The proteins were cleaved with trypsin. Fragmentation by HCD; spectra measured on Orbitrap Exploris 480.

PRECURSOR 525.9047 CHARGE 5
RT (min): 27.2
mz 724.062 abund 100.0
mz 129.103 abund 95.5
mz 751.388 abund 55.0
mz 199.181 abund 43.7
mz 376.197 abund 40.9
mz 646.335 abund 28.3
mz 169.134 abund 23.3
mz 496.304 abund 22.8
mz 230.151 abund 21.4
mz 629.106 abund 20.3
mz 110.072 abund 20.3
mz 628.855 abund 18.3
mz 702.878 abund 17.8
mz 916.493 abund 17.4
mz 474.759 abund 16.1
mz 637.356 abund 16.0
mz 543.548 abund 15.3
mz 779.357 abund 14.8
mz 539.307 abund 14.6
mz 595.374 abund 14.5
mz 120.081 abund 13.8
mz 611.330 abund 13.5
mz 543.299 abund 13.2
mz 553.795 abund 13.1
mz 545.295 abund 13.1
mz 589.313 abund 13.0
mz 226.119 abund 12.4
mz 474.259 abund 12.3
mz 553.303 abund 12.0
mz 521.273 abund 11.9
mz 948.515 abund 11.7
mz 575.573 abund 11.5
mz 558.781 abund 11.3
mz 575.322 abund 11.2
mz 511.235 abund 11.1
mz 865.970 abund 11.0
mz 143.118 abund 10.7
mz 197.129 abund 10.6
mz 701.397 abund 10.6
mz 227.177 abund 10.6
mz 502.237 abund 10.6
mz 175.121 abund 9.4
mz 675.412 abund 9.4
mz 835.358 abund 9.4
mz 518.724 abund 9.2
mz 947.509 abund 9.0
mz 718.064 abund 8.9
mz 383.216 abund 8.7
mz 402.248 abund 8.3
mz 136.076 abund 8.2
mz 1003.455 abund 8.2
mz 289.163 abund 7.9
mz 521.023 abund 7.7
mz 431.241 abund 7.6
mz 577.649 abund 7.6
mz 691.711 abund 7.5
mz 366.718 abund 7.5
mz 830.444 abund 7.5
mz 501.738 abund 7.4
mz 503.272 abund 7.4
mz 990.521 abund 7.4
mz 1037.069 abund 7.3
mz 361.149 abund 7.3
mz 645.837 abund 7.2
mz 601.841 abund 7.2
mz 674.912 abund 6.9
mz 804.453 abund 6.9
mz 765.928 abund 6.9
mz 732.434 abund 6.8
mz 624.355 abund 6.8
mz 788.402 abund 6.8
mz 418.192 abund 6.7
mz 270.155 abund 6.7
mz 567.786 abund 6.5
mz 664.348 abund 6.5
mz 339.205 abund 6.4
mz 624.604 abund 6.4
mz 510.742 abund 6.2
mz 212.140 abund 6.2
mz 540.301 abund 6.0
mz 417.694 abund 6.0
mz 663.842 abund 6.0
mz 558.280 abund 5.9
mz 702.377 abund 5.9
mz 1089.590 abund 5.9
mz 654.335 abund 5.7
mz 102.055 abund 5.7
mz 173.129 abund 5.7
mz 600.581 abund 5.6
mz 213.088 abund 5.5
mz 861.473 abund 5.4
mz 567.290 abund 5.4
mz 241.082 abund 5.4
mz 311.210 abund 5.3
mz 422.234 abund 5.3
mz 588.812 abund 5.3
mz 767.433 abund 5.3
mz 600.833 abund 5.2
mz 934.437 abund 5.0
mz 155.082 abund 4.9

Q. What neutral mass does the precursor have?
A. Computed: 2624.487 Da. Method: (m/z − 1.00728) × 5.

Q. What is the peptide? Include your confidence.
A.
#1 LLTKPGALTAEEKAIVEEHVLHAR - secure, 99%

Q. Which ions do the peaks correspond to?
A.
ion	m/z
imm(E)	102.055
imm(H)	110.072
y1	175.121
a2	199.181
internal PGA	226.119
b2	227.177
internal PGAL	339.205
y6(2+)	366.718
y3	383.216
y7-H2O(2+)	422.234
y7(2+)	431.241
y4	496.304
y9(2+)	545.295
y15(3+)	577.649
y5	595.374
y10(2+)	601.841
y16(3+)	611.330
y11-NH3(2+)	628.855
y11(2+)	637.356
y19(3+)	691.711
y12(2+)	701.397
y20(3+)	724.062
y6	732.434
y13(2+)	765.928
y14(2+)	830.444
y7	861.473
y15(2+)	865.970
y16(2+)	916.493
y8	990.521
y19(2+)	1037.069
y9	1089.590
Likely co-fragmented peptide: QEADTHGLVSLPVPDHLGGR (4+, m/z 525.28): y3 289.163, y4 402.248, y5 539.307, y6 654.335, y7 751.388, y9 947.509